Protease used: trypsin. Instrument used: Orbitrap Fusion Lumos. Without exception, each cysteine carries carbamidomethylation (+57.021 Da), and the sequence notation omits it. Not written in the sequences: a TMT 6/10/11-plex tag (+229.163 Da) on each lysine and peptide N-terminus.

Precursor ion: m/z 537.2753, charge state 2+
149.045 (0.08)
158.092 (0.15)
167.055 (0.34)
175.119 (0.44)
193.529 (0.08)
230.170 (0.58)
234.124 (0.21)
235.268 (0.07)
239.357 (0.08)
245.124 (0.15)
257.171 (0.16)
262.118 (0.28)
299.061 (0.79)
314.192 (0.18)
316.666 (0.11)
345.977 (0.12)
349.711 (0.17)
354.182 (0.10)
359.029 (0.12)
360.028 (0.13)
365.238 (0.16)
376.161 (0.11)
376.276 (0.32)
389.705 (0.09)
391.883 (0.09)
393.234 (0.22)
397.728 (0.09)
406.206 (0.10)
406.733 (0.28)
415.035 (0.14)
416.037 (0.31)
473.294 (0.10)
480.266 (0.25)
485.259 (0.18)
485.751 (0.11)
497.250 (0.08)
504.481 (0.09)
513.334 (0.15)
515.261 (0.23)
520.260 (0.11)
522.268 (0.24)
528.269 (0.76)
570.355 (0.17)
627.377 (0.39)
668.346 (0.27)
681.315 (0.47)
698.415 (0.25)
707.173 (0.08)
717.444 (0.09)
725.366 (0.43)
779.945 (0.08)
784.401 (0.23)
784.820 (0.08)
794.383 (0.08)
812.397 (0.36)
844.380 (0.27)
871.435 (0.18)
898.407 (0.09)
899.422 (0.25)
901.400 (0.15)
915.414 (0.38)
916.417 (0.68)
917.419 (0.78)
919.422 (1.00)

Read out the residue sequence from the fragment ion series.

A neutral mass of 1072.536 Da follows from the precursor at m/z 537.2753 with charge 2+.

From the C-terminus, the y series, with water plus one proton (19.018) as its origin:
y1 175.119: +156.101 = R
y 406.206: +231.087 = a gap consistent with A + C(+57.02)
y 681.315: +275.109 = a gap consistent with F + Q, or M(+15.99) + Q
Spacing between the final y ion and MH+: 392.23 = Y with the terminal +229.16

The b series is read from the N-terminus and starts from a proton (1.007):
b1 393.234: +392.227 = Y with the terminal +229.16
b2 480.266: +87.032 = S
b4 668.346: +188.080 = a gap consistent with G + M, or S + T
b5 725.366: +57.020 = G
b6 812.397: +87.031 = S
b7 899.422: +87.025 = S
Subtract the last b ion from the whole peptide (MH+, less water): 156.11 = R

From these steps alone: YS[188.080 Da]GSSR.

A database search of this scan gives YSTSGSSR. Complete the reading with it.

188.080: TS, 188.080 by calculation
Total: 1072.535 Da calculated, 1072.536 Da from the precursor.

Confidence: firm, 98%
Peaks accounted for:
158.092 → y1-NH3
175.119 → y1
230.170 → tag ion
245.124 → y2-NH3
365.238 → a1
393.234 → b1
406.206 → y4
480.266 → b2
528.269 → p-H2O^2
668.346 → b4
681.315 → y7
725.366 → b5
784.401 → a6
794.383 → b6-H2O
812.397 → b6
871.435 → a7
899.422 → b7